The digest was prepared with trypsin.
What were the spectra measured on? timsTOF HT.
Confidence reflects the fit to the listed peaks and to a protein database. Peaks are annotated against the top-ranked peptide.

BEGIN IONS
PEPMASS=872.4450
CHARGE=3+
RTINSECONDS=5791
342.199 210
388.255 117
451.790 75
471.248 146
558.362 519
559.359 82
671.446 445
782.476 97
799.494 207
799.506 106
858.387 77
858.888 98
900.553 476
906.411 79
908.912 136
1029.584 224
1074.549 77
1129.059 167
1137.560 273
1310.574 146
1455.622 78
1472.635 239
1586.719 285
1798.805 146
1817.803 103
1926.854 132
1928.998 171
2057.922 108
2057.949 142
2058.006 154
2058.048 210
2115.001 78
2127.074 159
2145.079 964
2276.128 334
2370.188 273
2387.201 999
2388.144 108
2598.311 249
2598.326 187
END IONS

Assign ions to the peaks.
- 342.199: b3
- 388.255: y3
- 471.248: b4
- 558.362: y5
- 671.446: y6
- 782.476: y7-NH3
- 799.506: y7
- 858.387: b14²⁺
- 858.888: b14²⁺ isotope
- 900.553: y8
- 908.912: b15²⁺
- 1029.584: y9
- 1129.059: y19-NH3²⁺
- 1137.560: y19²⁺
- 1310.574: b11
- 1455.622: b12-H2O
- 1586.719: b13
- 1798.805: b15-H2O
- 1926.854: b16-H2O
- 1928.998: y16
- 2057.949: b17
- 2058.048: y17
- 2115.001: b18
- 2127.074: y18-H2O
- 2145.079: y18
- 2370.188: y20-NH3
- 2387.201: y20

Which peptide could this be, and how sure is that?
DILESEEEHIDYLETQLGLIQK
Assignment confidence: secure

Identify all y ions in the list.
y3, y5, y6, y7, y8, y9, y16, y17, y18, y19 and y20.

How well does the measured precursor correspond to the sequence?
Calculated m/z 872.4411 implies an error of +4.5 ppm.

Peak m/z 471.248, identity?
The peak at m/z 471.248 is b4: the first 4 residues (DILE), charge 1+.